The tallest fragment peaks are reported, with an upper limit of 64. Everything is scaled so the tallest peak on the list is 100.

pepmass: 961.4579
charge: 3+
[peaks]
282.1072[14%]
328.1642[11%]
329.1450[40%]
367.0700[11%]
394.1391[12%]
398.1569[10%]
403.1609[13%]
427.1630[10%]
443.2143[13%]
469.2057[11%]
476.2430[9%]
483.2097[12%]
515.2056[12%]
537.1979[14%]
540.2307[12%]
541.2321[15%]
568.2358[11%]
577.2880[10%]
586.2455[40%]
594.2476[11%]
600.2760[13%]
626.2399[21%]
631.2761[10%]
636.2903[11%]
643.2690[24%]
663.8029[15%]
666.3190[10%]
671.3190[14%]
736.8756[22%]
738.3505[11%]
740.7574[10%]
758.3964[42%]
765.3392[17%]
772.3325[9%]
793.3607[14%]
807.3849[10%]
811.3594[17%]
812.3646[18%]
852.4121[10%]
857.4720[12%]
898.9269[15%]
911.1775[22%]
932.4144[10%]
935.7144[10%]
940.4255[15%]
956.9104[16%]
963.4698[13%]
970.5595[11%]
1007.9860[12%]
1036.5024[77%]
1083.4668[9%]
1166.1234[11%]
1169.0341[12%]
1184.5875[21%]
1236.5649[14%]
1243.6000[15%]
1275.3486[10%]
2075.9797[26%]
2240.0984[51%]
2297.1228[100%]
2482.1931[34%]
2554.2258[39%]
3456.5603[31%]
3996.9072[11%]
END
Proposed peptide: AQEADAGPAPWAASSAAAC(+57.02)ELVLTTMHR, very likely
Molecular formula: C122H192N36O41S2
Share of listed intensity explained: 50%
Bonds covered: 11 of 27
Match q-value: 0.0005
Source protein: Rab11 family-interacting protein 5 (RAB11FIP5, Q9BXF6)
Protein's organism: Homo sapiens
Measured neutral mass: 2881.352 Da
Annotated peaks: b3 at 329.1450; y3 at 443.2143; b5 at 515.2056; b6-H2O at 568.2358; b6 at 586.2455; int(PWAASS) at 600.2760; b7-NH3 at 626.2399; b7 at 643.2690; y13++ at 736.8756; y6 at 758.3964; b9-H2O at 793.3607; b9 at 811.3594; y7 at 857.4720; y8 at 970.5595; y19++ at 1036.5024; y23++ at 1184.5875; b13 at 1236.5649; y21 at 2240.0984; y22 at 2297.1228; y25 at 2554.2258

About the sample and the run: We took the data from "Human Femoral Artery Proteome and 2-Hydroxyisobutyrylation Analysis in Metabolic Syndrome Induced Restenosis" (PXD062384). Organism(s): Homo sapiens. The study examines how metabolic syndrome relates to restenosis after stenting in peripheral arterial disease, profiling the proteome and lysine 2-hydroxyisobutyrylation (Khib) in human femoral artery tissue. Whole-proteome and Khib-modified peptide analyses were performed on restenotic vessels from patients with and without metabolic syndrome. The peptides result from digestion with trypsin. Spectrometer: timsTOF Pro. Peaks come from MaxQuant's processed lists, in which most multiply charged fragments are given as 1+.